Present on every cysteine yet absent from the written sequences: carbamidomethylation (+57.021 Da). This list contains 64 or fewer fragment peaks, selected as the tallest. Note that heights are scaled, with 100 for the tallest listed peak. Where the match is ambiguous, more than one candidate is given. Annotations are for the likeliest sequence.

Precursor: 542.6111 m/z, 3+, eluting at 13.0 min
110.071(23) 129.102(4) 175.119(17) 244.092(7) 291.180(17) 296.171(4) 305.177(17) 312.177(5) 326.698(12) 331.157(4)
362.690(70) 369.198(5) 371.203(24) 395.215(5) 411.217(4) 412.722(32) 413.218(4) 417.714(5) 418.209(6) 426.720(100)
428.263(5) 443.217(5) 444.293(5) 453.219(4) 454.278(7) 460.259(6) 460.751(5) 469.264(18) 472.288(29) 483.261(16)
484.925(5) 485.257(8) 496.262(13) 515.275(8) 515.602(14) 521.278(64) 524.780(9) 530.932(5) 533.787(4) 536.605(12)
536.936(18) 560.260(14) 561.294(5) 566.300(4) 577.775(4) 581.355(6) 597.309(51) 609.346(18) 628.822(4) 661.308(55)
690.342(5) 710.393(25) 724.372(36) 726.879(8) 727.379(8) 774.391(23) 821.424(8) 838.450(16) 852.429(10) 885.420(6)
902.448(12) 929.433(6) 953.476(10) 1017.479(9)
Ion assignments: 110.071 imm H | 175.119 y1 | 244.092 internal-DQ | 296.171 b5-H2O(2+) | 305.177 b5(2+) | 312.177 y2 | 331.157 y5(2+) | 362.690 b6(2+) | 395.215 y3-CH4SO | 417.714 b7-H2O(2+) | 418.209 b7-NH3(2+) | 426.720 b7(2+) | 443.217 y7-NH3(2+) | 444.293 a4 | 454.278 b4-H2O | 472.288 b4 | 483.261 b8(2+) | 496.262 y4-CH4SO | 521.278 p-CH4SO(3+) | 524.780 b9-H2O(2+) | 533.787 b9(2+) | 536.605 p-H2O(3+) | 536.936 p-NH3(3+) | 560.260 y4 | 577.775 y9(2+) | 581.355 a5 | 597.309 y5-CH4SO | 609.346 b5 | 661.308 y5 | 710.393 y6-CH4SO | 724.372 b6 | 774.391 y6 | 838.450 y7-CH4SO | 852.429 b7 | 885.420 y7-NH3 | 902.448 y7 | 953.476 y8-CH4SO | 1017.479 y8
Suggested sequence: RTLTHDQITTM(+15.99)HR
Assignment confidence: high
Also possible: none found
Mods: oxidation on M11
Theoretical neutral mass: 1624.8104 Da
Mass error: +0.7 ppm
Share of listed intensity explained: 76%
Backbone bonds with an ion: 8 of 12
Stretches of unproven order: R1-T4, T10-M11

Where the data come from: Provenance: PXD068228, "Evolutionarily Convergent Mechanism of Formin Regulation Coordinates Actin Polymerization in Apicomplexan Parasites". Source organism: Toxoplasma gondii ME49. Recorded for this sample: strain: ME49; extract: in-gel tryptic digest. Protease used: trypsin. The mass spectrometer was Orbitrap Eclipse.